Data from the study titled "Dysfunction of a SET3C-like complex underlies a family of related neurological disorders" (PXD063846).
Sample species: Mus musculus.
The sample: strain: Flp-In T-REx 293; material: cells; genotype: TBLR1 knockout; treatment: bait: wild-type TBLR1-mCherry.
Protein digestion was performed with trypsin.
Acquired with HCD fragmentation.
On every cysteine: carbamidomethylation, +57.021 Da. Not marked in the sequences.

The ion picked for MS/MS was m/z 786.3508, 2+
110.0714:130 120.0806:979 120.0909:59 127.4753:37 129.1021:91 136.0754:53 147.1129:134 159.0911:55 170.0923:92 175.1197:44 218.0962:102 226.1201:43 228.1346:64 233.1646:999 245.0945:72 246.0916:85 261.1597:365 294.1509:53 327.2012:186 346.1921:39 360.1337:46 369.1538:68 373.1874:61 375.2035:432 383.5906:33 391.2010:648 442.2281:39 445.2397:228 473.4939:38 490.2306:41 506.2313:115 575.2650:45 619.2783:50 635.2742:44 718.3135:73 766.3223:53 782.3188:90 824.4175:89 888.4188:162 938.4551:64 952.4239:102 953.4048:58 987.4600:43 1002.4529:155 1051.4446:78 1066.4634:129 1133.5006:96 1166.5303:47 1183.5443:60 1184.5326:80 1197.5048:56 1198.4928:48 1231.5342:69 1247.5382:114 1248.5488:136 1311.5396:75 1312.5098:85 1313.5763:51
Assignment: FINMNGLM(+15.99)EDPM(+15.99)K (prob. 99%)
Theoretical neutral mass: 1570.6830 Da | Precursor mass error: +2.6 ppm | Matched intensity: 72% | Bonds covered: 9 of 12 | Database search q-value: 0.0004 | Protein match: Nuclear receptor corepressor 1 (Ncor1, Q60974) | Measured neutral mass: 1570.687 Da | Order not shown by the fragments: F1-I2, M4-N5, G6-L7
Fragment assignments: 233.1646 = a2 | 120.0806 = imm(F) | 391.2010 = y3 | 375.2035 = b3 | 261.1597 = b2 | 327.2012 = y3-64 | 888.4188 = y8-64 | 1248.5488 = y11-64 iso1 | 147.1129 = y1 | 1066.4634 = b9 | 506.2313 = y4 | 1247.5382 = y11-64 | 218.0962 = internal NM-28 | 952.4239 = y8 | 1133.5006 = y10-64 | 129.1021 = y1-18 | 782.3188 = y6 | 246.0916 = internal NM | 1311.5396 = y11 | 718.3135 = y6-64 | 245.0945 = internal PM(+15.99) | 228.1346 = internal IN | 1197.5048 = y10 | 294.1509 = y2 | 360.1337 = internal NMN | 635.2742 = y5 | 442.2281 = y4-64